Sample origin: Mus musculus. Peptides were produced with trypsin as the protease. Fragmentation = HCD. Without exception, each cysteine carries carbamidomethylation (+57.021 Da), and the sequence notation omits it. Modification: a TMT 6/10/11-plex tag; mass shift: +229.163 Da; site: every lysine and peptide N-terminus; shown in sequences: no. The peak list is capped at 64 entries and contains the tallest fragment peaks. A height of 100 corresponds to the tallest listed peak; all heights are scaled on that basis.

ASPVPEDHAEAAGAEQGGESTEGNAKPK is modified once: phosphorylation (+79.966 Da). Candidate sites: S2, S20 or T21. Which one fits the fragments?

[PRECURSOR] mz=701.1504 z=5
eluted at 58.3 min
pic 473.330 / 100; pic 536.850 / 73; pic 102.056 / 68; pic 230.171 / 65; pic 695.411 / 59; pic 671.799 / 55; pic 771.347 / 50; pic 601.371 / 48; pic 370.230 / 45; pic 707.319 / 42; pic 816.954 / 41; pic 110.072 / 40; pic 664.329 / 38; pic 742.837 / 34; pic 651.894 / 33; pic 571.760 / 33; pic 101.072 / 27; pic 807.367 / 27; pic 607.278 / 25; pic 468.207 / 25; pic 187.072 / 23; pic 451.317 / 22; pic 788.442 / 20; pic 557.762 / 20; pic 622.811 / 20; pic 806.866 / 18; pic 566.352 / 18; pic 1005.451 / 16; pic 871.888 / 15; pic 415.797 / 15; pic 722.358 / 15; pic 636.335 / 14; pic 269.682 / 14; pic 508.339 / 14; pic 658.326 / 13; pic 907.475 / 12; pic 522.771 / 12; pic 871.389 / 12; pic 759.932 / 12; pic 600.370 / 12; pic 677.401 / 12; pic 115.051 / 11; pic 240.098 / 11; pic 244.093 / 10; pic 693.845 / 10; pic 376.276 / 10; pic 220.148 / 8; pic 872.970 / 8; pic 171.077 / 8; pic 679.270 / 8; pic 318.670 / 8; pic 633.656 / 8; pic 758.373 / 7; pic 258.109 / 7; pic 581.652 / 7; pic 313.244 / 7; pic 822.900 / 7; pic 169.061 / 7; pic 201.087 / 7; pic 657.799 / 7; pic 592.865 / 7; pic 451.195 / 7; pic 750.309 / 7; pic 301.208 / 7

AS[Phospho]PVPEDHAEAAGAEQGGESTEGNAKPK, modified at S2. A modification at S2 accounts for b10^2 at 671.799, y9^2 at 695.411 and b13^2 at 771.347, whereas one at S20 does not. Supporting ion data: b10^2 at 671.799, y9^2 at 695.411 and b13^2 at 771.347. Fit: S2, not T21.

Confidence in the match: firm
Peak annotations: 101.072 = Q immonium | 102.056 = E immonium | 110.072 = H immonium | 115.051 = internal GG | 169.061 = internal GE-H2O | 187.072 = internal GE | 201.087 = internal AE | 230.171 = cleaved tag | 240.098 = internal EQ-H2O | 244.093 = internal GGE | 258.109 = internal EQ | 301.208 = b1 | 370.230 = b2-H3PO4 | 376.276 = y1 | 415.797 = y3^2 | 451.317 = y4^2 | 468.207 = b2 | 473.330 = y2 | 508.339 = y5^2 | 522.771 = b8-H3PO4^2 | 536.850 = y6^2 | 566.352 = b4-H3PO4 | 571.760 = b8^2 | 600.370 = internal GNAK | 601.371 = y7^2 | 607.278 = b9^2 | 622.811 = b10-H3PO4^2 | 636.335 = a4 | 651.894 = y8^2 | 658.326 = b11-H3PO4^2 | 664.329 = b4 | 671.799 = b10^2 | 679.270 = internal PEDHAE | 693.845 = b12-H3PO4^2 | 695.411 = y9^2 | 707.319 = b11^2 | 722.358 = b13-H3PO4^2 | 742.837 = b12^2 | 759.932 = y10^2 | 771.347 = b13^2 | 788.442 = y11^2 | 806.866 = b14^2 | 807.367 = b14^2 13C | 816.954 = y12^2 | 871.389 = b15^2 | 871.888 = b15^2 13C | 907.475 = b7-H3PO4 | 1005.451 = b7